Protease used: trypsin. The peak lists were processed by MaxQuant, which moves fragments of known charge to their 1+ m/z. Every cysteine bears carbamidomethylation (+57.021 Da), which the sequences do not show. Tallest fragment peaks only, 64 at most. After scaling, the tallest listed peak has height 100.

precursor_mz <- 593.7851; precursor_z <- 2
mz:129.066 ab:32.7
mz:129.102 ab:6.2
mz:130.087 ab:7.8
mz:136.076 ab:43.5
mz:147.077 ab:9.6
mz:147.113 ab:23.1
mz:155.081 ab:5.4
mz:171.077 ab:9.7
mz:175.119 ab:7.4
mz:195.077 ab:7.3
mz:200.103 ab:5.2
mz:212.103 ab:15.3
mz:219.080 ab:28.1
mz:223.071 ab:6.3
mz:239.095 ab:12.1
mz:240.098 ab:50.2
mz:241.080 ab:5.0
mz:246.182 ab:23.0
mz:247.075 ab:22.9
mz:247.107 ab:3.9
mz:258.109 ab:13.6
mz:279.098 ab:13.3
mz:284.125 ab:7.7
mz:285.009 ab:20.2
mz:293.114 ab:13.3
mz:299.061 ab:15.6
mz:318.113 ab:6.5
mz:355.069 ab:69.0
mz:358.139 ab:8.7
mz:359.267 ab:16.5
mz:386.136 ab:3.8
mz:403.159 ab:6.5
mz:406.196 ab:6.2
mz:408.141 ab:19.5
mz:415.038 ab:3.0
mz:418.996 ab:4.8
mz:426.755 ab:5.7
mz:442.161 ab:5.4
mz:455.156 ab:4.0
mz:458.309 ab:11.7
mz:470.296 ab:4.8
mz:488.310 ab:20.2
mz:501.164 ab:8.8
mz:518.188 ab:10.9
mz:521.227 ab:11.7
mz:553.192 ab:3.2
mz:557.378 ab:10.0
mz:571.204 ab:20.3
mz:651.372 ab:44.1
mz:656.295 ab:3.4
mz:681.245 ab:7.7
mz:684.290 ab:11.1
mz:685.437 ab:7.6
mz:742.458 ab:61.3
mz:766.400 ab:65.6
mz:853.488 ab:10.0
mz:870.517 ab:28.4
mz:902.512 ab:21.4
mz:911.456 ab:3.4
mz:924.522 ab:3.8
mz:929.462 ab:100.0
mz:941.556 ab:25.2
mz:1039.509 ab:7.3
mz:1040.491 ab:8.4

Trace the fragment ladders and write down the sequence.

From precursor m/z 593.7851 and charge 2+, the neutral mass comes to 1185.556 Da.

y series, C-terminal residue first, counted from water plus a proton (19.018):
y1 147.113: +128.095 = K
y2 246.182: +99.069 = V
y3 359.267: +113.085 = L/I
y4 488.310: +129.043 = E
y5 651.372: +163.062 = Y
y6 766.400: +115.028 = D
y7 929.462: +163.062 = Y
Beyond the last y ion, up to the whole peptide (MH+): 257.10 = possibly A + W, or C(+57.02) + P, or E + Q (order not shown)

So far the sequence reads <257.10>YDYELVK, with masses in place of the unread parts. L stands for leucine or isoleucine, which have the same mass.

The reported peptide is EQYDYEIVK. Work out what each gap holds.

- EQ: calculated 257.101, observed 257.10
Peptide mass: 1185.555 Da (calculated).

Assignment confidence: 99%
Marked peaks:
929.462 → y7
766.400 → y6
240.098 → b2-H2O
651.372 → y5
136.076 → immonium Y
147.113 → y1
246.182 → y2
571.204 → internal YDYE
488.310 → y4
408.141 → internal DYE
359.267 → y3
258.109 → b2
293.114 → internal YE
279.098 → internal YD
521.227 → internal DYEI
518.188 → b4-H2O
1040.491 → y8-NH3
130.087 → y1-NH3
1039.509 → y8-H2O
403.159 → b3-H2O
406.196 → internal YEI
129.102 → y1-H2O
442.161 → internal YDY
241.080 → b2-NH3
470.296 → y4-H2O
911.456 → y7-H2O